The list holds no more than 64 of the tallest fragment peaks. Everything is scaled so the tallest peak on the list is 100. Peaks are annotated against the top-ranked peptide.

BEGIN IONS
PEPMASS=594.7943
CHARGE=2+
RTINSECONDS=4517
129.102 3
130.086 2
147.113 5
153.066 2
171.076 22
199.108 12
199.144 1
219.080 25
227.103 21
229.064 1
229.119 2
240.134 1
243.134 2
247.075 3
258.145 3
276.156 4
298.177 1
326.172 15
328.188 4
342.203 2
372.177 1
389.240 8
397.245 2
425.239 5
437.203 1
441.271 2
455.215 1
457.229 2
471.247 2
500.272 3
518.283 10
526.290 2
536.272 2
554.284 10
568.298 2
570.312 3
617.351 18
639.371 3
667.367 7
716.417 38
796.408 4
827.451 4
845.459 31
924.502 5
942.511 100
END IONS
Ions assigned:
y8	942.511
y6	716.417
y7	845.459
a2	219.080
internal PE	227.103
y5	617.351
internal PEV	326.172
internal PE-CO	199.108
internal PEVVE	554.284
y4	518.283
y3	389.240
internal PEVVEL	667.367
internal PEVV	425.239
y1	147.113
y8-H2O	924.502
y2	276.156
y7-H2O	827.451
internal EVV	328.188
y2-H2O	258.145
b2	247.075
y1-H2O	129.102
y4-H2O	500.272
internal EVVE	457.229
internal EV	229.119
internal VELE	471.247
internal VEL	342.203
y1-NH3	130.086
internal VVEL	441.271
internal EL	243.134
internal VV	199.144
internal ELE	372.177
b2-H2O	229.064
Rank 1: DMPEVVELEK, probability 0.99
PTMs: none
Precursor error: -0.3 ppm
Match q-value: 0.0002

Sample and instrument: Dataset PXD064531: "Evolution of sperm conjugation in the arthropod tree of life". Experimental condition: organism: Cuerna striata; material: spermatostyles (pooled from several males); extract: SDS-PAGE gel slice, in-gel tryptic digest; fraction: gel slice 3. The proteins had been digested by trypsin. MS/MS acquired on Orbitrap Fusion Lumos.